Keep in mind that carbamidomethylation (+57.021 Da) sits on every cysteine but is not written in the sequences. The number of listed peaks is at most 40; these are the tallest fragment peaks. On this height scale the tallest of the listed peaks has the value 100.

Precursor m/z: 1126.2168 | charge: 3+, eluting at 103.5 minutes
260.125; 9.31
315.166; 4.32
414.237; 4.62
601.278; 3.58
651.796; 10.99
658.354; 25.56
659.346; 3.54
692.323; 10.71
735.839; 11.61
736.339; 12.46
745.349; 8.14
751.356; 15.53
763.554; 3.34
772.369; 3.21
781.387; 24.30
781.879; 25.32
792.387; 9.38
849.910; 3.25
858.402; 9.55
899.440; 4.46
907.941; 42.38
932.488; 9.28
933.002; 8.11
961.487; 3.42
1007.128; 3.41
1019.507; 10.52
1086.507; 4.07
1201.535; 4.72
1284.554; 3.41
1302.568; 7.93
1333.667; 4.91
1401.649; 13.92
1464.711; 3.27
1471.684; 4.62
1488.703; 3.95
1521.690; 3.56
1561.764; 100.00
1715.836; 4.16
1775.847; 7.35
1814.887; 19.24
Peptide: RLSATEPSDEDTVSLNVPMSNIMEEEQIIK with an M+1 precursor 0.90
Chemical formula: C141H235N37O54S2
Explained intensity: 79%
Source protein: Leucine-rich repeat and calponin homology domain-containing protein 1 (LRCH1, Q9Y2L9)
Taxon: Homo sapiens
Labelled peaks: 1019.507 (y8) | 1333.667 (y11) | 1464.711 (y12) | 1561.764 (y13) | 781.387 (y13++) | 658.354 (b6) | 1086.507 (b10) | 1201.535 (b11) | 601.278 (b11++) | 1302.568 (b12) | 651.796 (b12++) | 1401.649 (b13) | 1488.703 (b14) | 1715.836 (b16) | 858.402 (b16++) | 1814.887 (b17) | 907.941 (b17++) | 772.369 (y13-H2O++) | 1284.554 (b12-H2O) | 692.323 (b13-H2O++) | 735.839 (b14-H2O++) | 736.339 (b14-NH3++) | 792.387 (b15-H2O++) | 849.910 (b16-NH3++) | 899.440 (b17-NH3++) | 260.125 (internal SAT) | 315.166 (internal SLN) | 414.237 (internal VSLN)

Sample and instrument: The sample material stems from Homo sapiens. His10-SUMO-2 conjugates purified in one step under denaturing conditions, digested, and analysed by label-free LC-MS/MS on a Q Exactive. Sample conditions: strain: U2OS; treatment: hydroxyurea; time: 24 h; extract: His10-SUMO-2 conjugate purification (denaturing). Peptides were generated by digestion with trypsin. Precursor fragmentation: HCD.